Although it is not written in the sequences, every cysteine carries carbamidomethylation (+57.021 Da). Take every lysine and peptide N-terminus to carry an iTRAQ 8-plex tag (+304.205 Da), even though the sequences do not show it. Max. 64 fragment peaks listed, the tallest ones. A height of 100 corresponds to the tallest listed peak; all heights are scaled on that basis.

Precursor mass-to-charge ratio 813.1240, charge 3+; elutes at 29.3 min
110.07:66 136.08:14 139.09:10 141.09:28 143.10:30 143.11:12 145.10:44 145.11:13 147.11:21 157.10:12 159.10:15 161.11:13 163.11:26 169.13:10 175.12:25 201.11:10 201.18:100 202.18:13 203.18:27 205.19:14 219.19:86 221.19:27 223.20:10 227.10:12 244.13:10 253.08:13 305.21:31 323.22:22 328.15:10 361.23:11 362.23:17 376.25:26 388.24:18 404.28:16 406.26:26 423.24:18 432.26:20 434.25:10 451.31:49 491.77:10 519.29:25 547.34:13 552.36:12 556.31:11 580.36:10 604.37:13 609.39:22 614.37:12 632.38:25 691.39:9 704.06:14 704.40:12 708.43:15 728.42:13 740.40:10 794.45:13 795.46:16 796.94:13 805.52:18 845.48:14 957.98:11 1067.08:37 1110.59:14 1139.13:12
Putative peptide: ALKEEFEHHQEK
Probability correct: 99%
Alternatives: -
Mods: only the fixed ones
Share of listed intensity explained: 19%
Bonds covered: 6 of 11
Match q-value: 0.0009
Protein: Putative alpha-2-macroglobulin receptor-associated protein (C7M84_005991, A0A423TG43)
Location: 159-170
Measured neutral mass: 2436.350 Da
Annotation: 110.07 -> immonium H | 376.25 -> b1 | 423.24 -> y4^2 | 451.31 -> y1 | 491.77 -> y5^2 | 580.36 -> y2 | 691.39 -> y3-NH3 | 708.43 -> y3 | 728.42 -> b7^2 | 796.94 -> b8^2 | 845.48 -> y4

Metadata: The sample derives from Penaeus vannamei. The sample: material: hepatopancreas; treatment: white spot syndrome virus infection; time: 12 h post infection. Peptides were generated by digestion with trypsin. The data come from Q Exactive HF.